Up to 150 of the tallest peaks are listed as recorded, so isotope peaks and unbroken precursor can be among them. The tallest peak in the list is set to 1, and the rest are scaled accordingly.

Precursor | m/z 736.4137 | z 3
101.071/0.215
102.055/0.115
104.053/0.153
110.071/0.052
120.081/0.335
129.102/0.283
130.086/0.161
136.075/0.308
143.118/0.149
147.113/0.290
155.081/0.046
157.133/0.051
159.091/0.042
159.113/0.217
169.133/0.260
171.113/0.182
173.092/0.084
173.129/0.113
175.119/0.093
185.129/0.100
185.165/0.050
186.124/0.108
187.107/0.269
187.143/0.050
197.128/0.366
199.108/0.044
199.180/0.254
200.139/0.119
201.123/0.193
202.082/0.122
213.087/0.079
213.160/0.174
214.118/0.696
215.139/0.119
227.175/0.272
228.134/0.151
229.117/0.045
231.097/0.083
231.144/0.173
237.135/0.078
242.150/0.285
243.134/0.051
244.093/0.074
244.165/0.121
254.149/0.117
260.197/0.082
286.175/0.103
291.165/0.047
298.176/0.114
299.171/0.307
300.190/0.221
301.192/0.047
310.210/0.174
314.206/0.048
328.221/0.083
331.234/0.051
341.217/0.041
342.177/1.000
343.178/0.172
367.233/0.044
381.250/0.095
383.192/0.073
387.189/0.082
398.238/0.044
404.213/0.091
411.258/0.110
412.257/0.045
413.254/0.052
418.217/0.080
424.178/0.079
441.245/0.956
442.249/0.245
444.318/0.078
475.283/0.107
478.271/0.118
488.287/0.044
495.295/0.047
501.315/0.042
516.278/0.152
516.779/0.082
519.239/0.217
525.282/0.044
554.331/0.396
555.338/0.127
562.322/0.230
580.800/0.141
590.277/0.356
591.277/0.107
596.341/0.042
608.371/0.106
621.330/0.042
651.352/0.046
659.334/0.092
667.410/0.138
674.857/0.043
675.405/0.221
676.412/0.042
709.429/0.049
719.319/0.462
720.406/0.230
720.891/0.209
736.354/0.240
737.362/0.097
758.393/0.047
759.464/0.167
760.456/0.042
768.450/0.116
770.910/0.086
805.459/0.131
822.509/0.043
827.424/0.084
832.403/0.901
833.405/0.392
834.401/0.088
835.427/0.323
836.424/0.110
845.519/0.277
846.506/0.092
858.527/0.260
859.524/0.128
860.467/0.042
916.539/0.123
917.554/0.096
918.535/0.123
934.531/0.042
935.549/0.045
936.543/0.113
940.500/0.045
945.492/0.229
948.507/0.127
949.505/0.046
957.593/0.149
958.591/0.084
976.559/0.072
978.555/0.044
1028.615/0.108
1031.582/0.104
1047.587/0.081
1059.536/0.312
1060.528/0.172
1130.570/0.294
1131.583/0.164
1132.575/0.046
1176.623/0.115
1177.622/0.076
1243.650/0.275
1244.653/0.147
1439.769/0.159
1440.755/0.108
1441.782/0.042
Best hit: [Carbamyl]-GLQVLLTPVLANILEADQEK (99%)
Calculated mass: 2206.2209 Da | Cleavages seen: 16 of 19 | Species: Homo sapiens | Order not shown by the fragments: G1-L2, P8-V9, Q18-E19
Annotation: 101.07 = Imm-Q, 102.06 = Imm-E, 129.10 = y1-H2O, 130.09 = y1-NH3, 147.11 = y1, 186.12 = a2, 214.12 = b2, 298.18 = internal-TPV, 299.17 = internal-LAN, 310.21 = internal-PVL, 328.22 = internal-LLT, 341.22 = internal-LQV, 342.18 = b3, 343.18 = b3 13C, 381.25 = internal-PVLA, 387.19 = y3-NH3, 398.24 = internal-VLAN, 404.21 = y3, 411.26 = internal-LTPV, 412.26 = internal-LANI, 441.25 = b4, 442.25 = b4 13C, 495.30 = internal-PVLAN, 519.24 = y4, 554.33 = b5, 555.34 = b5 13C, 590.28 = y5, 591.28 = y5 13C, 667.41 = b6, 719.32 = y6, 770.91 = y14^2+, 832.40 = y7, 833.41 = y7 13C, 834.40 = y7 13C2, 945.49 = y8, 1059.54 = y9, 1130.57 = y10, 1131.58 = y10 13C, 1243.65 = y11, 1244.65 = y11 13C, 1439.77 = y13

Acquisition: The sample comes from Homo sapiens. Conditions of this sample: material: cell line; strain: KURAMOCHI. Peptides were generated by digestion with trypsin. MS2 fragmentation method: HCD.